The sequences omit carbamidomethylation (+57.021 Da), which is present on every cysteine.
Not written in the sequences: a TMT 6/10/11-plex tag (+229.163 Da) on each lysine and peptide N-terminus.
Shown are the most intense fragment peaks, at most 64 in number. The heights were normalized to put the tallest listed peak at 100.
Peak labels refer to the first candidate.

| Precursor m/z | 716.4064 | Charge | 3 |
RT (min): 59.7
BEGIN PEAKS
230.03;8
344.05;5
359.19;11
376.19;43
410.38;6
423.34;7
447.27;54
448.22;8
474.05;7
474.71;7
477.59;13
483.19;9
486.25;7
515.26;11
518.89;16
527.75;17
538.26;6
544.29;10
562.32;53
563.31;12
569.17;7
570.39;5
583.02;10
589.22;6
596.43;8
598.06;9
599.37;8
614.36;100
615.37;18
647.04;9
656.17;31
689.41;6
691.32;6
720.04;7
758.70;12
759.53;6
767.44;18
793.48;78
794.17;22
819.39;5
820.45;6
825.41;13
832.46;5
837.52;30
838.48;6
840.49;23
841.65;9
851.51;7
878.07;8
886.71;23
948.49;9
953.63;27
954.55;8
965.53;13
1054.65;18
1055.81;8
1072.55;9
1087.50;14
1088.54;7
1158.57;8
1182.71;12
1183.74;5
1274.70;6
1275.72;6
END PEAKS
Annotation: y1 +K 376.19; y2 +A 447.27; y3 +D 562.32; y5 +QF 837.52; y6 +Q 965.53; y6²⁺ 483.19; y8²⁺ +TQ 598.06; y11²⁺ +PEL 767.44; b3 +ALT 515.26; b4 +V 614.36; b6 +PE 840.49; b7 +L 953.63; b7²⁺ 477.59; b8 +T 1054.65; b8²⁺ 527.75; b9 +Q 1182.71; b10²⁺ +Q 656.17; b11²⁺ +Q 720.04; b12²⁺ +F 793.48; b14²⁺ +DA 886.71; y1-NH3 359.19; y3-H2O 544.29; y4-H2O 691.32; y5-H2O 819.39; y5-NH3 820.45; y6-NH3 948.49; y7-H2O²⁺ 538.26; b4-H2O 596.43; b8-H2O²⁺ 518.89; b9-H2O²⁺ 583.02; b10-H2O²⁺ 647.04; y2+i 448.22; y3+i 563.31; b4+i 615.37; y5+i 838.48; b6+i 841.65; b7+i 954.55; b8+i 1055.81; b9+i 1183.74
Proposed sequence: ALTVPELTQQQFDAK, 99%
Modified residues: only the fixed ones
Formula: C91[13C]8H161N21[15N]2O29
Theoretical neutral mass: 2146.2040 Da
Precursor mass error: -3.1 ppm
Explained intensity: 79%
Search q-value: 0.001

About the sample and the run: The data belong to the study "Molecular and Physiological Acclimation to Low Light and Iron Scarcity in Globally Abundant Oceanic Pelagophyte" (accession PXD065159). The sample derives from Pelagomonas calceolata. Experimental condition: strain: CCMP1756; material: cells; medium: Aquil synthetic seawater; mixed conditions: iron replete, deplete and resupply at high and low light, day and night, plus pooled reference; fraction: 3. The proteins were cleaved with trypsin. Precursors were fragmented using CID; instrument: LTQ Orbitrap Velos. Low-resolution MS/MS; allow 0.5 m/z on fragment masses.